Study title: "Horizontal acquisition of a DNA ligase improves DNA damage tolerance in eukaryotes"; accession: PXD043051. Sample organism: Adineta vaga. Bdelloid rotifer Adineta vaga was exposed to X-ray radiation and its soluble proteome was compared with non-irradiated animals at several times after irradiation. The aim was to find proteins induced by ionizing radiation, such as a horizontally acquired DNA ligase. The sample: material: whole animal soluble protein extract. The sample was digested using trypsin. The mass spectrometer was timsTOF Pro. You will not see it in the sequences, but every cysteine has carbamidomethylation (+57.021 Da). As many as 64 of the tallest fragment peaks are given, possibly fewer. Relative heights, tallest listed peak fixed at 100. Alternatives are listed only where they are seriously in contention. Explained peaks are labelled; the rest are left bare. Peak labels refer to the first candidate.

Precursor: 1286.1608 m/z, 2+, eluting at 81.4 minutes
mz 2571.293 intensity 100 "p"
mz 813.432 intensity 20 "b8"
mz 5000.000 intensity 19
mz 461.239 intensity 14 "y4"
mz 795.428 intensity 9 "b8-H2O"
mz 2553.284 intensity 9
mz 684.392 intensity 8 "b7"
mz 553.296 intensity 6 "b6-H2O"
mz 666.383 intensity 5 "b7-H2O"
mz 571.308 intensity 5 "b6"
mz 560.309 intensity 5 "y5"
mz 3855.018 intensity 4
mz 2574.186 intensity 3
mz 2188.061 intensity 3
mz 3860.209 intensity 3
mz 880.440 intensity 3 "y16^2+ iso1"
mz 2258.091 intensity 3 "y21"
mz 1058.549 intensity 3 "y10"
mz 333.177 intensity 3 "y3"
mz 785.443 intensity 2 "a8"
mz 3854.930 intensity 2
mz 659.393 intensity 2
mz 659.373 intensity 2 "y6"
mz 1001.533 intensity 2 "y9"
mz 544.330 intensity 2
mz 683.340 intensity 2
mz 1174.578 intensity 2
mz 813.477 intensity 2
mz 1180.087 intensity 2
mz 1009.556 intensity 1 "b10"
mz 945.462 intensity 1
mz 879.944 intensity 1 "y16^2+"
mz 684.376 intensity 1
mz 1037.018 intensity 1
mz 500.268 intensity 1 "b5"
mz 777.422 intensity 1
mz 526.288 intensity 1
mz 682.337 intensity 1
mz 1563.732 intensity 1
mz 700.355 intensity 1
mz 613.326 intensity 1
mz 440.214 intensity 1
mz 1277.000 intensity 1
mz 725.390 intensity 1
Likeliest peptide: LTVADALEPVQFNDGDNIVVQGEK, 99%
Modifications: none | Monoisotopic mass: 2570.2864 Da | Error: +8.0 ppm | Backbone bonds with an ion: 12 of 23 | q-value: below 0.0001 | Precursor neutral mass: 2570.307 Da